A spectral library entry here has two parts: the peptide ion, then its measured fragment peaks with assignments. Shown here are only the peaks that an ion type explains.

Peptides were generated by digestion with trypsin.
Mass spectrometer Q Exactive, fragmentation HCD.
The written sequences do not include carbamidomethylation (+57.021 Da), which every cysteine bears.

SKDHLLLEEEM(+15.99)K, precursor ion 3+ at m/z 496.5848
129.10 100 y(1)-H2O
130.09 39 y(1)-NH3
147.11 54 y(1)
230.15 25 y(2)-CH4SO
294.15 32 y(2)
366.18 30 DHL internal
440.23 27 a(4)
468.22 66 b(4)
488.24 16 y(4)-CH4SO
552.23 16 y(4)
553.31 16 a(5)
581.31 49 b(5)
617.28 34 y(5)-CH4SO
681.27 22 y(5)
694.39 28 b(6)
730.36 34 y(6)-CH4SO
794.36 17 y(6)
How sure: high